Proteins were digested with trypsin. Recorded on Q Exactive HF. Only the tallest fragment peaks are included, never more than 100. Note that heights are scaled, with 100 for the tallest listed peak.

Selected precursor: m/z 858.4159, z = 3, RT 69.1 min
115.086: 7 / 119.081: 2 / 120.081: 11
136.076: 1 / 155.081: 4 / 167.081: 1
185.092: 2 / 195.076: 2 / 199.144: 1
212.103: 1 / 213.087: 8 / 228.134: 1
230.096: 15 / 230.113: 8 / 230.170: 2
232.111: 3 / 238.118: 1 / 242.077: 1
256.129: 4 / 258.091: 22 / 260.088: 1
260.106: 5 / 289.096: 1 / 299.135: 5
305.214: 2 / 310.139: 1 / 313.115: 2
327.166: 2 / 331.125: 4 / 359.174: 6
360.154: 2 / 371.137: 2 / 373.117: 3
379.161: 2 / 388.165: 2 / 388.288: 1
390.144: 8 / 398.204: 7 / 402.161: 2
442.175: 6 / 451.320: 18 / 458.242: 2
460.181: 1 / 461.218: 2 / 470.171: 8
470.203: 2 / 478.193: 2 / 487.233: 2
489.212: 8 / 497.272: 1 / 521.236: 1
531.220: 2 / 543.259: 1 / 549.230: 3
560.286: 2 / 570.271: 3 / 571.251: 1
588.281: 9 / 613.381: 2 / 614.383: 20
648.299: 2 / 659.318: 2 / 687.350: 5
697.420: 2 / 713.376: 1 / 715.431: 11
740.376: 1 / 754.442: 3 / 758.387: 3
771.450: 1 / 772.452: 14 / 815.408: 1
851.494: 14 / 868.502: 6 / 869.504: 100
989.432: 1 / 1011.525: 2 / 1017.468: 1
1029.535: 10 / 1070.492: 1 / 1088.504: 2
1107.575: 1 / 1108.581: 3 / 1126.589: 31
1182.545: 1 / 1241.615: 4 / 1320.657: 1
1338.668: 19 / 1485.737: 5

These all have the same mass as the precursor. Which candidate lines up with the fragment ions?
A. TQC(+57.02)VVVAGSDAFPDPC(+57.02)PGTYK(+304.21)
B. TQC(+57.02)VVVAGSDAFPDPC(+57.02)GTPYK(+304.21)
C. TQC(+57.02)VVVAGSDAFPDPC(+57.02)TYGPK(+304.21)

Candidate A. b and y ions matched in the spectrum: 19 for A, 17 for B and 16 for C.

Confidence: 99%
Peak annotations:
| m/z | ion |
|---|---|
| 120.081 | immonium F |
| 136.076 | immonium Y |
| 155.081 | int. PG |
| 199.144 | int. VV |
| 212.103 | b2-H2O |
| 213.087 | b2-NH3 |
| 228.134 | int. VAG |
| 230.096 | int. PC(+57.02)-CO |
| 230.113 | b2 |
| 232.111 | int. C(+57.02)V-CO |
| 238.118 | int. PGT-H2O |
| 242.077 | int. GSD-H2O |
| 256.129 | int. PGT |
| 258.091 | int. PC(+57.02) |
| 260.088 | int. GSD |
| 260.106 | int. C(+57.02)V |
| 289.096 | int. QC(+57.02) |
| 305.214 | cleaved tag |
| 310.139 | int. PDP |
| 331.125 | int. AGSD |
| 359.174 | int. C(+57.02)VV |
| 360.154 | int. FPD |
| 373.117 | b3-NH3 |
| 388.165 | int. QC(+57.02)V |
| 390.144 | b3 |
| 451.320 | y1 |
| 458.242 | int. C(+57.02)VVV |
| 461.218 | a4 |
| 470.171 | int. PDPC(+57.02) |
| 487.233 | int. QC(+57.02)VV |
| 489.212 | b4 |
| 560.286 | a5 |
| 570.271 | b5-H2O |
| 571.251 | b5-NH3 |
| 588.281 | b5 |
| 614.383 | y2 |
| 687.350 | b6 |
| 697.420 | y3-H2O |
| 715.431 | y3 |
| 740.376 | b7-H2O |
| 754.442 | y4-H2O |
| 758.387 | b7 |
| 772.452 | y4 |
| 815.408 | b8 |
| 851.494 | y5-H2O |
| 869.504 | y5 |
| 1011.525 | y6-H2O |
| 1017.468 | b10 |
| 1029.535 | y6 |
| 1070.492 | b11-H2O |
| 1088.504 | b11 |
| 1108.581 | y7-H2O |
| 1126.589 | y7 |
| 1241.615 | y8 |
| 1320.657 | y9-H2O |
| 1338.668 | y9 |
| 1485.737 | y10 |